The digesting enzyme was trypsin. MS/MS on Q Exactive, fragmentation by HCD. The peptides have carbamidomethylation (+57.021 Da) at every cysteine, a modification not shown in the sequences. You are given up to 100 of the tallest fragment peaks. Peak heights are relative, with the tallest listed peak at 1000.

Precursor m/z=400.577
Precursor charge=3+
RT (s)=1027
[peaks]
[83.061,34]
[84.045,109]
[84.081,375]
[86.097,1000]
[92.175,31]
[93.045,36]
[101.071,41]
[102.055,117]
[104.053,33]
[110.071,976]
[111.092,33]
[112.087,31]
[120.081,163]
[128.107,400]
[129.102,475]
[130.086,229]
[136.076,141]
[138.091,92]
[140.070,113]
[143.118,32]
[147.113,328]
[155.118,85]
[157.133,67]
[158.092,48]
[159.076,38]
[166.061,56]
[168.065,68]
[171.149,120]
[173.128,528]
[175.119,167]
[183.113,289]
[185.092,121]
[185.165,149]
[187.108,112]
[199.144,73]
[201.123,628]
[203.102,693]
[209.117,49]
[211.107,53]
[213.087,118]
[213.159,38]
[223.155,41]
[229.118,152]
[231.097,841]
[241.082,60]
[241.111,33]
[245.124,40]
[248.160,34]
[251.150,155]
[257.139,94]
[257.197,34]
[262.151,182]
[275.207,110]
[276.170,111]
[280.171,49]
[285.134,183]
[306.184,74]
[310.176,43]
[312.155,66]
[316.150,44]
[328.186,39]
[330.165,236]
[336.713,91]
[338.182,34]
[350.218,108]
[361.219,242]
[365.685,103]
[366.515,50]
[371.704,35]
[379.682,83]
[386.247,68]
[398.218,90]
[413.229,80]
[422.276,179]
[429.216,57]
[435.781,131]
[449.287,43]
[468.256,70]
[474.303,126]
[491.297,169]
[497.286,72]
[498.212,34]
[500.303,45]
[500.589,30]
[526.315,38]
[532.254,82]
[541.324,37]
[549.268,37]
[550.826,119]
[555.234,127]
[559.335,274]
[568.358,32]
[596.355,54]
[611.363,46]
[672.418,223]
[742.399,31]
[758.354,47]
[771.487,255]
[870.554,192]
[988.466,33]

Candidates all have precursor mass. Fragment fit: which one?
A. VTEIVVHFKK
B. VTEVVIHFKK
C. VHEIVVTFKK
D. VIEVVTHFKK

The answer is B.

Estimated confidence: firm, 99%
Peaks accounted for: 84.045 = imm(E-H2O), 84.081 = imm(K-NH3), 86.097 = imm(L/I), 102.055 = imm(E), 110.071 = imm(H), 120.081 = imm(F), 129.102 = y1-H2O, 130.086 = y1-NH3, 147.113 = y1, 171.149 = int(VV-CO), 173.128 = a2, 183.113 = b2-H2O, 185.165 = int(VI-CO), 199.144 = int(VV), 201.123 = b2, 203.102 = int(TE-CO), 211.107 = int(EV-H2O), 213.087 = int(TE-H2O), 213.159 = int(VI), 223.155 = int(IH-CO), 229.118 = int(EV), 231.097 = int(TE), 251.150 = int(IH), 257.139 = int(HF-CO), 257.197 = y2-H2O, 275.207 = y2, 276.170 = int(FK), 280.171 = y4 2+, 285.134 = int(HF), 310.176 = int(EVV-H2O), 312.155 = b3-H2O, 328.186 = int(EVV), 330.165 = b3, 336.713 = y5 2+, 350.218 = int(VIH), 386.247 = y6 2+, 398.218 = int(IHF), 413.229 = int(HFK), 422.276 = y3, 435.781 = y7 2+, 449.287 = int(VVIH), 491.297 = y8-H2O 2+, 497.286 = int(VIHF), 500.303 = y8 2+, 526.315 = int(IHFK), 541.324 = y4-H2O, 550.826 = y9 2+, 559.335 = y4, 672.418 = y5, 771.487 = y6, 870.554 = y7